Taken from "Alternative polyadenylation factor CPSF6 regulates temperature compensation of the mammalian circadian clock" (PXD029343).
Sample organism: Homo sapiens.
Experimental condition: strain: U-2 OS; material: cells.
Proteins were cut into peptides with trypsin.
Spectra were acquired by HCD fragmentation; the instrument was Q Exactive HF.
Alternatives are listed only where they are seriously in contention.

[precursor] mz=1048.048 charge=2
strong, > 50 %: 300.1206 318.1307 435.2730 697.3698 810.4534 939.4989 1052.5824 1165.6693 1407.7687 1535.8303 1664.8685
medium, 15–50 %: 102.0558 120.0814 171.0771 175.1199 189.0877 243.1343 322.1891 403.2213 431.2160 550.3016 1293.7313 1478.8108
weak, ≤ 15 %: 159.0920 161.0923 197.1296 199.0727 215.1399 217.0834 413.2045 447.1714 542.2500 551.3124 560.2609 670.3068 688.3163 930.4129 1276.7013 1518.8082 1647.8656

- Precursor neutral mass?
  Neutral mass: 2094.081 Da; formula: (m/z − 1.00728) × 2.

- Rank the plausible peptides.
    TSEIEGANQLLELFDLFR (secure, 99%)

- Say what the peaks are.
  y1 175.12
y2 322.19
y3 435.27
y4 550.30
y5 697.37
y6 810.45
y7 939.50
y8 1052.58
y9 1165.67
y10 1293.73
y11 1407.77
y12 1478.81
y13 1535.83
y14 1664.87
b2 189.09
b3 318.13
b4 431.22
b5 560.26
b7 688.32
b9 930.41
y10-NH3 1276.70
y13-NH3 1518.81
b2-H2O 171.08
b3-H2O 300.12
b4-H2O 413.20
b5-H2O 542.25
b7-H2O 670.31
a2 161.09
a4 403.22
internal SE-H2O 199.07
internal EI-CO 215.14
internal SE 217.08
internal EI 243.13
imm E 102.06
imm F 120.08

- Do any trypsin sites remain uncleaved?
  Count: 0.

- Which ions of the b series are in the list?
  b2, b3, b4, b5, b7 and b9.

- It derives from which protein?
  Magnesium-dependent phosphatase 1 (MDP1, Q86V88), residues 71 to 88.

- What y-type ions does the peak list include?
  y1, y2, y3, y4, y5, y6, y7, y8, y9, y10, y11, y12, y13 and y14.